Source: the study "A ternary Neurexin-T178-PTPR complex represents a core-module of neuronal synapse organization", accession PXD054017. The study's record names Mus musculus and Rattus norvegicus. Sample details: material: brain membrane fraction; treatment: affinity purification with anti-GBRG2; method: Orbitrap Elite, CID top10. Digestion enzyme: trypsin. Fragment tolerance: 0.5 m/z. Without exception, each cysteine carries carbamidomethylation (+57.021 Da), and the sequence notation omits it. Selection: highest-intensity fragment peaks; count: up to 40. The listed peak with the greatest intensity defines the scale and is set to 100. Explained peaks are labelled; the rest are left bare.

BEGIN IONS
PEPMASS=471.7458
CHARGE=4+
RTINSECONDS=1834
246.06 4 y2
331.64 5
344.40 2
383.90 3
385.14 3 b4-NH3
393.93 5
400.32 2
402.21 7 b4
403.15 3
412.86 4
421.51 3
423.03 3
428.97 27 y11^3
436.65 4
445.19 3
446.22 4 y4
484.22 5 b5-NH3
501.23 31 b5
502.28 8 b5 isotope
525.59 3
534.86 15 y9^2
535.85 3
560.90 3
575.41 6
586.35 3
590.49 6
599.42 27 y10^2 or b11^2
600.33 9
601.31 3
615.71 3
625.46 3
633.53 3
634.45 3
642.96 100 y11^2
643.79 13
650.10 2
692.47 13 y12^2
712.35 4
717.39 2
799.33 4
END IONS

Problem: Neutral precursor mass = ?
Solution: That works out to 1882.954 Da: (m/z − 1.00728) × 4.

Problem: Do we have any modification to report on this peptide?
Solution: The answer is no.

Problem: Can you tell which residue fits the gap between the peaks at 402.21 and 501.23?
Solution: Gap: 99.02 | Match: valine (V) | Residue mass: 99.07

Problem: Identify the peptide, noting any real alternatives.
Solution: KAAMVVSEEDHLKAEAR
Est. probability: 99%

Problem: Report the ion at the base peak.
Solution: The identity of the m/z 642.96 peak is y11^2: the last 11 residues (SEEDHLKAEAR), charge 2+.

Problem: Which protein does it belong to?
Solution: Ryanodine receptor 2 (Ryr2, E9Q401, Mus musculus), residues 3328 to 3344; number of other genes with the same peptide: 1.